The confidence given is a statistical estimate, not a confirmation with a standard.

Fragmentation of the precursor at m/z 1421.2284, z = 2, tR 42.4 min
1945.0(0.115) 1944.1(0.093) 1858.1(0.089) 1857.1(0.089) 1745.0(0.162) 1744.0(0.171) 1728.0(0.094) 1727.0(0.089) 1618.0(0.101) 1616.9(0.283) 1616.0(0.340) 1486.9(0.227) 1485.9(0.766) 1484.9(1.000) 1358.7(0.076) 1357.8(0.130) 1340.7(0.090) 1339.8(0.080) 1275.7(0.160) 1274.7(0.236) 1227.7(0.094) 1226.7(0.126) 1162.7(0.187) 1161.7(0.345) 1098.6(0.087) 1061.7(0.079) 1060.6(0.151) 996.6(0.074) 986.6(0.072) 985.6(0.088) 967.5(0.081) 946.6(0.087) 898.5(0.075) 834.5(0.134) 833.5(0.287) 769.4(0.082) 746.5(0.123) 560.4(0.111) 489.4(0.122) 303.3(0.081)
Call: LAGLGQNDESLQMPIITNISGEAWGVK (prob. 0.99)
Calculated mass: 2840.4378 Da
Matched intensity: 93%
Backbone bonds with an ion: 15 of 26
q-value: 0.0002
Precursor neutral mass: 2840.442 Da
Residues whose order the peaks leave open: L1-D8, P14-I15, G21-E22, G25-K27
Fragment assignments:
- 303.3: y3
- 489.4: y4
- 560.4: y5
- 746.5: y7
- 833.5: y8
- 946.6: y9
- 1060.6: y10
- 1161.7: y11
- 1274.7: y12
- 1484.9: y14
- 1616.0: y15
- 1744.0: y16
- 1857.1: y17
- 1944.1: y18
- 769.4: b8
- 898.5: b9
- 985.6: b10
- 1098.6: b11
- 1226.7: b12
- 1357.8: b13
- 1727.0: y16-NH3
- 967.5: b10-H2O
- 1339.8: b13-H2O
- 1340.7: b13-NH3
- 834.5: y8 M+1
- 1061.7: y10 M+1
- 1162.7: y11 M+1
- 1227.7: b12 M+1
- 1275.7: y12 M+1
- 1358.7: b13 M+1
- 1485.9: y14 M+1
- 1616.9: y15 M+1
- 1728.0: y16-NH3 M+1
- 1745.0: y16 M+1
- 1858.1: y17 M+1
- 1945.0: y18 M+1

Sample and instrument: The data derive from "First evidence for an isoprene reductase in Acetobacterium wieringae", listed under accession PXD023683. Recorded for this sample: organism: enrichment culture (Acetobacterium wieringae and Comamonas sp.); material: cells; medium: H2/bicarbonate minimal medium; treatment: no isoprene; time: 10 days. The digest was prepared with trypsin. Recorded with HCD fragmentation (instrument: Orbitrap Fusion Lumos). The fragment scans are low resolution (about ±0.5 m/z).